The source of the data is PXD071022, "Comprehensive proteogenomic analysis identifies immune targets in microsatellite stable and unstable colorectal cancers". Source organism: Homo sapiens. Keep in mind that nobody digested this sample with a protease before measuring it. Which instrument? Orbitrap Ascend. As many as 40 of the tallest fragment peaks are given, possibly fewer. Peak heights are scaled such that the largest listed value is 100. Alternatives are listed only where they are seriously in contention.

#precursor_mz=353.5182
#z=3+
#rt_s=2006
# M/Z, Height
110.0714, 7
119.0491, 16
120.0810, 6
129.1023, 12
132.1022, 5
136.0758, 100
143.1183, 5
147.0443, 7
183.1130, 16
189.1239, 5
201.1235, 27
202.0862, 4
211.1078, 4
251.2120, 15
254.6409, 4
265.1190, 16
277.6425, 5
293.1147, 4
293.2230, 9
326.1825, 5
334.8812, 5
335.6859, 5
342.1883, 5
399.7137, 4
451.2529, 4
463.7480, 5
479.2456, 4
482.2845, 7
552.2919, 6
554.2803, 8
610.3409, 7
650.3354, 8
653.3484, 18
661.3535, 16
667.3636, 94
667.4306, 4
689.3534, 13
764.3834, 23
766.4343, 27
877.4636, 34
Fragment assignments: 132.1022 [y1]; 189.1239 [y2]; 326.1825 [y3]; 482.2845 [y4]; 610.3409 [y5]; 667.3636 [y6]; 766.4343 [y7]; 293.1147 [b2]; 650.3354 [y6-NH3]; 877.4636 [y8-H2O]; 265.1190 [a2]; 342.1883 [internal-GQR]; 479.2456 [internal-GQRH]; 110.0714 [Imm-H]; 136.0758 [Imm-Y]
Hits: {"YEVGQRHGL": 0.99}
Modifications: none
Chemical formula: C46H71N15O14
Theoretical neutral mass: 1057.5305 Da
Error: +2.1 ppm
Matched intensity: 58%
Bond coverage: 7 of 8
From protein: Valine--tRNA ligase (VARS1, P26640)
Residues: 601-609
Neutral mass: 1057.533 Da
Order not shown by the fragments: Y1-E2